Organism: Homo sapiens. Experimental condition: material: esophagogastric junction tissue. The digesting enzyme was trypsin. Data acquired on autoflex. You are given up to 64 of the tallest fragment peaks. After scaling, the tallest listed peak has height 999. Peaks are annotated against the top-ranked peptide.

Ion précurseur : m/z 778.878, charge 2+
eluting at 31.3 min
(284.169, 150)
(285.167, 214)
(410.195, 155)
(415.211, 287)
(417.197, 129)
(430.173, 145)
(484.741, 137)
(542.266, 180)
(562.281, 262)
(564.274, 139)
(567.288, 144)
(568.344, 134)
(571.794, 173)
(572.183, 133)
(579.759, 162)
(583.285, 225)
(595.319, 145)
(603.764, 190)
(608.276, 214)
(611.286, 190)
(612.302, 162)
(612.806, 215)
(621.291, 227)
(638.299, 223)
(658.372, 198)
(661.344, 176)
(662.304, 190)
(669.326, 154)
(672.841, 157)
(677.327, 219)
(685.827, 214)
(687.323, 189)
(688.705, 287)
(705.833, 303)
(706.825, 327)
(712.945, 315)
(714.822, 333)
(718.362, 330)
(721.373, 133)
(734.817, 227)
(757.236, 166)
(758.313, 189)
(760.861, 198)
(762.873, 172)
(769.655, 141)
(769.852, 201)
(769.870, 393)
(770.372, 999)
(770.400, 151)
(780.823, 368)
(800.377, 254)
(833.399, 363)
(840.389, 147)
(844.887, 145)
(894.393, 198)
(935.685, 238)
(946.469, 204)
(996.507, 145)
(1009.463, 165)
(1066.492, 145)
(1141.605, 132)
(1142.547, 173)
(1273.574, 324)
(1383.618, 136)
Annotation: 284.169: y2; 415.211: y3; 562.281: y4; 661.344: y5; 718.362: y6; 833.399: y7; 946.469: y8; 542.266: y9(2+); 685.827: y12(2+); 417.197: b4; 611.286: b6; 1142.547: b11; 1273.574: b12; 705.833: b13(2+); 612.302: y11-18(2+); 612.806: y11-17(2+); 677.327: y12-17(2+); 583.285: a6; 769.870: p-18(2+); 770.372: p-17(2+)
Sequences that fit:
* SVETGHLDGVFMHK, 0.99
Modified residues: none
Chemical formula: C68H105N19O21S
Calculated monoisotopic mass: 1555.7453 Da
Explained intensity: 40%
Bonds covered: 11 of 13
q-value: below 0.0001
Neutral mass: 1555.741 Da
Order taken from the database: S1-V2, E3-T4